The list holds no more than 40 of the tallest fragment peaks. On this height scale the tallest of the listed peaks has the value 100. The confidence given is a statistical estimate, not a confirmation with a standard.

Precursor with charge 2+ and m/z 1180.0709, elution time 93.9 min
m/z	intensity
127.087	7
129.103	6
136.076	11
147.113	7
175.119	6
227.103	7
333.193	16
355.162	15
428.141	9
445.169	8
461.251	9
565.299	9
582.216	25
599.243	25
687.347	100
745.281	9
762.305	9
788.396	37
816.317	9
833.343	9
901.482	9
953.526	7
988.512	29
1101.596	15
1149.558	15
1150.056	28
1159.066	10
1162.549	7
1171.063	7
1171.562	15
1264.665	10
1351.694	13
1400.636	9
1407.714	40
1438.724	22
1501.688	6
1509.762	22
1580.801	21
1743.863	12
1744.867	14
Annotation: 147.113 (y1+ +K); 333.193 (y2+ +W); 461.251 (y3+ +Q); 687.347 (y5+ +PE); 788.396 (y6+ +T); 901.482 (y7+ +L); 988.512 (y8+ +S); 1101.596 (y9+ +L); 1264.665 (y10+ +Y); 1351.694 (y11+ +S); 1438.724 (y12+ +S); 1509.762 (y13+ +A); 1580.801 (y14+ +A); 1743.863 (y15+ +Y); 129.103 (y1-H2O+); 599.243 (b5-NH3+); 762.305 (b6-NH3+); 833.343 (b7-NH3+); 1171.063 (precursor-H2O++); 1171.562 (precursor-NH3++); 227.103 (internal PE); 355.162 (internal PEQ); 136.076 (immonium Y); 1744.867 (y15+ isotope)
Possible identities: {"[+43.0058]-QSN[+0.9840]NKYAASSYLSLTPEQWK": "long shot", "[+43.0058]-QSNN[+0.9840]KYAASSYLSLTPEQWK": "long shot", "[+43.0058]-Q[+0.9840]SNNKYAASSYLSLTPEQWK": "long shot", "Q[+0.9840]SNNK[+43.0058]YAASSYLSLTPEQWK": "long shot"}
The site of the modification is ambiguous.
Measured neutral mass: 2358.127 Da

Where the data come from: Material from Homo sapiens was analysed. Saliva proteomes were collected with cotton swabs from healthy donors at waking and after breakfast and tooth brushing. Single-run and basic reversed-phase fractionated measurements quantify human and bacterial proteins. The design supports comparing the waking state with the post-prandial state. The sample: material: saliva; clinical group: healthy; fraction: 8. The sample was digested using trypsin. Fragmentation by HCD.